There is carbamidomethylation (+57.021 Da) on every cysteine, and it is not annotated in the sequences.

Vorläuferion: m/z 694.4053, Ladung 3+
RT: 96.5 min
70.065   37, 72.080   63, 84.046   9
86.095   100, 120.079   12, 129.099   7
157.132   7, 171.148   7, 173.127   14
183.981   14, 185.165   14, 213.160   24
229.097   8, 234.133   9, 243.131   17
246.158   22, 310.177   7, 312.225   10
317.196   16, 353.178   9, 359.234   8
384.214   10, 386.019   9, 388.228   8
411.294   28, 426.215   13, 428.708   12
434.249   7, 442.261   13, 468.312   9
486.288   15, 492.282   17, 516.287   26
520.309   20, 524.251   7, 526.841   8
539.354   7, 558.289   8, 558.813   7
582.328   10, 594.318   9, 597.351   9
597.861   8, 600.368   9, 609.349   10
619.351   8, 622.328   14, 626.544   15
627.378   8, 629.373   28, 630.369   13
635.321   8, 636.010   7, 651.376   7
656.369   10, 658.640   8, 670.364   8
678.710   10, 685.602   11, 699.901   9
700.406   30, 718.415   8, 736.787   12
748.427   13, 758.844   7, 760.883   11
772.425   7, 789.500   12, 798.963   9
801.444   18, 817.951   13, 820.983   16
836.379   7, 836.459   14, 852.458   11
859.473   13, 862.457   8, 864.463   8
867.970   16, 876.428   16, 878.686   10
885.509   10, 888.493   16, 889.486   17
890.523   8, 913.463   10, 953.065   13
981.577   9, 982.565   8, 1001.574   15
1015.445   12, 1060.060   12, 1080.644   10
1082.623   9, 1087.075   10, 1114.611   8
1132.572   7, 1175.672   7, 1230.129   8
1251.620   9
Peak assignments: 72.080 is immonium V, 86.095 is immonium L/I, 185.165 is a2, 213.160 is b2, 246.158 is y2, 312.225 is b3, 317.196 is y3, 388.228 is y4, 411.294 is b4, 468.312 is b5, 492.282 is y10-H2O^2, 516.287 is y5, 539.354 is b6, 629.373 is y6, 699.901 is y15^2, 700.406 is y7, 801.444 is y8, 885.509 is y20^2, 888.493 is y9, 981.577 is b12, 1001.574 is y10, 1080.644 is b13, 1082.623 is y11-H2O
Match: IVVVGAGSAGLGVLSTAIQAAAR (confidence 0.99)
Modified residues: none

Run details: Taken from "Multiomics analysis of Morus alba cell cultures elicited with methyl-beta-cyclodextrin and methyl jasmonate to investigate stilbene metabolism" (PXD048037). Sample: Morus alba. Morus alba cell suspension cultures were elicited with methyl-beta-cyclodextrin plus methyl jasmonate to study stilbene biosynthesis. Elicited and control cultures were sampled over a time course, and label-free proteomics was run at 24, 48 and 72 hours alongside RNA-seq used to reannotate the genome. Sample conditions: material: suspension culture cells; extract: total protein, phenol extraction, tryptic digest; time: 72 h. Proteins were subjected to digestion with trypsin. The peptide ions were fragmented by CID; the mass spectrometer was 6550 iFunnel Q-TOF LC/MS.